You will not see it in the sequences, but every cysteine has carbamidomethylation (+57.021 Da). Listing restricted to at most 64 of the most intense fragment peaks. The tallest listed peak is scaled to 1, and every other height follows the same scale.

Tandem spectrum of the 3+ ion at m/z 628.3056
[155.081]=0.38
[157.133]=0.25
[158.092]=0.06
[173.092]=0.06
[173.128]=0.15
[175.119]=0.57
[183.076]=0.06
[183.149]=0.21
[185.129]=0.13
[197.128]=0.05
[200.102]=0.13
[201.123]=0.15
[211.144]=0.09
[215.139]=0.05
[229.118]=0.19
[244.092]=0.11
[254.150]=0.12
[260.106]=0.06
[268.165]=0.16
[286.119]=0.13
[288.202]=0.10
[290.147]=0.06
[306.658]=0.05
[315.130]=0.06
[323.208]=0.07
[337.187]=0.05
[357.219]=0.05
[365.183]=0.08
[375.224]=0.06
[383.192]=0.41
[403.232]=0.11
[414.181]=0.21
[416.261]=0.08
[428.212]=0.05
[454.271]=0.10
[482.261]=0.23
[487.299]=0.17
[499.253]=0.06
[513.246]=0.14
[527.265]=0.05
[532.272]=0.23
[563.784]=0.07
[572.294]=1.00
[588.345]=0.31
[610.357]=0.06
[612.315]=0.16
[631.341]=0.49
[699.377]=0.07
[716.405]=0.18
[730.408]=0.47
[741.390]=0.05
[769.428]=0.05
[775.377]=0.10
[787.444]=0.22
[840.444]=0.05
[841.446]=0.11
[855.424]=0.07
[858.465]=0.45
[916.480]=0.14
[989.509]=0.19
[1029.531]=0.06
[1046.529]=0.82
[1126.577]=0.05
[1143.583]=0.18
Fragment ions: 175.119 is y1 | 155.081 is b2-H2O | 612.315 is y5 | 268.165 is b3-H2O | 775.377 is y6 | 158.092 is y1-NH3 | 173.092 is b2 | 306.658 is y5^2+ | 741.390 is b8-H2O
Putative peptide: TALGVVM(ox)AAYDYPENPR, fairly high, 90%
PTMs: oxidation on M7 | Molecular formula: C83H127N21O27S | Calculated mass: 1881.8931 Da | Mass error: +1.0 ppm | From protein: Phosphoribosylamine--glycine ligase (purD, Q1LQA6) | Position in protein: 328-344 | Species: Cupriavidus metallidurans
Likely co-fragmented peptide: LPGMQVVELDR, 2+, precursor 628.84. Ions: 211.144 is b2 | 290.147 is y2 | 403.232 is y3 | 527.265 is b5 | 532.272 is y4 | 631.341 is y5 | 730.408 is y6 | 858.465 is y7 | 989.509 is y8 | 1046.529 is y9 | 1143.583 is y10

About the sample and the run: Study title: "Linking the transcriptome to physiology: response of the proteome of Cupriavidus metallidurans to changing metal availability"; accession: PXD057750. Origin (species): Cupriavidus metallidurans CH34. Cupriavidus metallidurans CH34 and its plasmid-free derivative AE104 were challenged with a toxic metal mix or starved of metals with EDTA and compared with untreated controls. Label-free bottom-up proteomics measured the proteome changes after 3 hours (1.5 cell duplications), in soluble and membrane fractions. Sample details: medium: Tris-buffered mineral salt medium with sodium gluconate. Protein digestion was performed with trypsin. Fragmentation: HCD; instrument: Orbitrap Exploris 480.